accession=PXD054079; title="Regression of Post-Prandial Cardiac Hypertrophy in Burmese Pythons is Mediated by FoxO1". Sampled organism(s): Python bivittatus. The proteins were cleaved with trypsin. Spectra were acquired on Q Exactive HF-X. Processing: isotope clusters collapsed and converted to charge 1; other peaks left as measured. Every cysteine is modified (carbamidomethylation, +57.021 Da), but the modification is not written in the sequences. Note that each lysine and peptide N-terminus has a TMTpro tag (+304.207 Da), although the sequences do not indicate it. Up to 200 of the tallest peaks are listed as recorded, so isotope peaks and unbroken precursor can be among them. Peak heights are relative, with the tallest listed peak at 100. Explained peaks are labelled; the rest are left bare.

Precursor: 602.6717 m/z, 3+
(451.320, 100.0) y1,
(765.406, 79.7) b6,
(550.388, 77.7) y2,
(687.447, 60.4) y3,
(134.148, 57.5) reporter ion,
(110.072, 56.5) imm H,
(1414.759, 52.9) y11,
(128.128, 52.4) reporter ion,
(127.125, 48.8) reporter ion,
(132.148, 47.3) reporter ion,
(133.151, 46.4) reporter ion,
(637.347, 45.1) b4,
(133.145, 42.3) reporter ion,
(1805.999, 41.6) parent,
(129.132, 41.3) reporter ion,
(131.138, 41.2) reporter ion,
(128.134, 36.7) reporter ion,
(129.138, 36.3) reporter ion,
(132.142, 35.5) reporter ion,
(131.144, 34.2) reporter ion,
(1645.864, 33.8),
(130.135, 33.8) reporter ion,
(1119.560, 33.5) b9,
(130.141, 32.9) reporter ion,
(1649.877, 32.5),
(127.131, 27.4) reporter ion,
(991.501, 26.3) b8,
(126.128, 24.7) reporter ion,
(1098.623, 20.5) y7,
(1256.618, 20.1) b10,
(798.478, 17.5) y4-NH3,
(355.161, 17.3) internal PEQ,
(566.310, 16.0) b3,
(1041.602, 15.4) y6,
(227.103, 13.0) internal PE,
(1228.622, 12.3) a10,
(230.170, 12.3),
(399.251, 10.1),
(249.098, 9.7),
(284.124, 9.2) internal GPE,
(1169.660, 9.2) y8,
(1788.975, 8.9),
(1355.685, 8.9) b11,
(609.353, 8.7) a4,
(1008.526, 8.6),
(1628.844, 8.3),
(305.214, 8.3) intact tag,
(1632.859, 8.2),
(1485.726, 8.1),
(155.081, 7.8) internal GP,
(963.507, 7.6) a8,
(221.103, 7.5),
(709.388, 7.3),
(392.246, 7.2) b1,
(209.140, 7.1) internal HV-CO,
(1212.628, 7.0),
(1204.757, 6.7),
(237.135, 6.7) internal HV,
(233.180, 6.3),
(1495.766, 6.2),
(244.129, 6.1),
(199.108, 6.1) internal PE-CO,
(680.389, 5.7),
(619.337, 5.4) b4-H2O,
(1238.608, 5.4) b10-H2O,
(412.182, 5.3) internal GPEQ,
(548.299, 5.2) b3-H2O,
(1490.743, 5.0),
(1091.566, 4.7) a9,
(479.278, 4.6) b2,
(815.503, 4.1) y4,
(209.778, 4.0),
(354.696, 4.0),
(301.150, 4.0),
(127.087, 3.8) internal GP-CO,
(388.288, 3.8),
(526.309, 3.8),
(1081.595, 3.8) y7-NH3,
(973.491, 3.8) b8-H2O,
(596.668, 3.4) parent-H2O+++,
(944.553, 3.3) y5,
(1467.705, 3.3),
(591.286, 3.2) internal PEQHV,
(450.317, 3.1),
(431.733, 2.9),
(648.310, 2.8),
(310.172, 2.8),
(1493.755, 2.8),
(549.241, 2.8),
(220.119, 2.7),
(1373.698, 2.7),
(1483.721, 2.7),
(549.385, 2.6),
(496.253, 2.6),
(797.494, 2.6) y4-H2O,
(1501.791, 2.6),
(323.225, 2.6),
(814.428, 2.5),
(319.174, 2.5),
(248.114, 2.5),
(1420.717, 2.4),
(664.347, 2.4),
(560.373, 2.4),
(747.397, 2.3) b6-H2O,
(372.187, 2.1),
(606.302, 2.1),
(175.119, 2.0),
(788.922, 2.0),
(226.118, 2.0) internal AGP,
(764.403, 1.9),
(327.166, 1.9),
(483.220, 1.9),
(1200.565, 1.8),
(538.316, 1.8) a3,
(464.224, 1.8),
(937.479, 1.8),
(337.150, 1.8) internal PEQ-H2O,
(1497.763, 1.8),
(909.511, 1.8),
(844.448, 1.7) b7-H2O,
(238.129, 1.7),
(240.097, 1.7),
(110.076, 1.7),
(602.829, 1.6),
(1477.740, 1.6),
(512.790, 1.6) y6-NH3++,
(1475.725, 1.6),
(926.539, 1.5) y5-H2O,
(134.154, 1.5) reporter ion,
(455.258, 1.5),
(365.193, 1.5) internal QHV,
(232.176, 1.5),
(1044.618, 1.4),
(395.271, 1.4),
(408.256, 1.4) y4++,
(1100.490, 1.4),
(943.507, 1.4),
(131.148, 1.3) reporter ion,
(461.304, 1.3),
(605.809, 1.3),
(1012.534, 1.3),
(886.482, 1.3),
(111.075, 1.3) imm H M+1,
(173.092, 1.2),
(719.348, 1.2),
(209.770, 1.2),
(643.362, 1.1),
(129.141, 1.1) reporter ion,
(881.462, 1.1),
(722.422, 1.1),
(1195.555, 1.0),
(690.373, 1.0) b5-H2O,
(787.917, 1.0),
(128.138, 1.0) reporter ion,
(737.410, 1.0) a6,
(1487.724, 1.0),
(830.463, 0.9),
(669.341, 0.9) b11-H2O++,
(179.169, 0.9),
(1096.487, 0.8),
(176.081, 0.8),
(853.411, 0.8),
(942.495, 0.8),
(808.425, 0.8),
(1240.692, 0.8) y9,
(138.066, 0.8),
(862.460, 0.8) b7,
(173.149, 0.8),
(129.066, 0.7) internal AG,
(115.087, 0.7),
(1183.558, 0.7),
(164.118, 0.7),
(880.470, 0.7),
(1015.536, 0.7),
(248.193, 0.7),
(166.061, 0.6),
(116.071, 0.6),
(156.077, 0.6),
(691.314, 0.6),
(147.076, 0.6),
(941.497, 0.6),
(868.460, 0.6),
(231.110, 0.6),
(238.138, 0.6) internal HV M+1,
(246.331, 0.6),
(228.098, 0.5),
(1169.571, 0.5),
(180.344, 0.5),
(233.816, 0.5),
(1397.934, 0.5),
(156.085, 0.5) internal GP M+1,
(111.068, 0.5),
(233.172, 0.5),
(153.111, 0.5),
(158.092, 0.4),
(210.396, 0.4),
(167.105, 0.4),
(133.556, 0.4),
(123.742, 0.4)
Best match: SSSAAGPEQHVK (0.99)
Formula: C65[13C]14H130N18[15N]4O25
Calculated mass: 1804.9929 Da
Error: +0.2 ppm
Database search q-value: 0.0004
Protein: Heterochromatin protein 1-binding protein 3 (HP1BP3, A0A9F5N4C3)
Species: Python bivittatus
Precursor neutral mass: 1804.993 Da
Residues whose order the peaks leave open: none